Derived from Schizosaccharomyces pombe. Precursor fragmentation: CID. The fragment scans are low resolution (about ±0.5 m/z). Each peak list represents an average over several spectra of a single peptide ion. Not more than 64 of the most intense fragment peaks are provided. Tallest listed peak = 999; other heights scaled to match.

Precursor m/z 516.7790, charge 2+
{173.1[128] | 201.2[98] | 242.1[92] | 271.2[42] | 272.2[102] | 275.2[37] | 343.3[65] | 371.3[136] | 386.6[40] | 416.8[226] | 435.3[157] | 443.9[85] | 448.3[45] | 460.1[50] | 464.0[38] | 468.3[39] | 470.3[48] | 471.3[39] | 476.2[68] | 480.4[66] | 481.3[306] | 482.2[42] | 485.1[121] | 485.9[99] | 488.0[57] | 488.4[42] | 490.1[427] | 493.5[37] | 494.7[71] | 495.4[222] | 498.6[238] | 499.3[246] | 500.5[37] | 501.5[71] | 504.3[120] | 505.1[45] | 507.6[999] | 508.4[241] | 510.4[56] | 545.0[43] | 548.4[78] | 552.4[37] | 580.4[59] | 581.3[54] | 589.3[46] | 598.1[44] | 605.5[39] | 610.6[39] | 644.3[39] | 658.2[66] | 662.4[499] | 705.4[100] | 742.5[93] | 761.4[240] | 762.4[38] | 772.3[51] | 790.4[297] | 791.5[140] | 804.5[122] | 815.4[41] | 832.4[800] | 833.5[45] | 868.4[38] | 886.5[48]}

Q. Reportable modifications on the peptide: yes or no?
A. Reportable modification: yes; carbamidomethylation on C7.

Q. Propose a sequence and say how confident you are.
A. {"SIAVNLC[+57.0215]QK": "99%"}

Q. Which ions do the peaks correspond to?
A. 507.6 prec-H2O++; 832.4 y7+; 662.4 y5+; 761.4 y6+; 416.8 y7++; 435.3 y3+; 371.3 b4+; 173.1 a2+; 272.2 b3+; 201.2 b2+; 548.4 y4+; 343.3 a4+; 580.4 b6-H2O+; 886.5 b8+; 833.5 y7+ isotope; 468.3 b5-NH3+; 868.4 b8-H2O+; 762.4 y6+ isotope; 275.2 y2+

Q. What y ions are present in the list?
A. y2, y3, y4, y5, y6 and y7.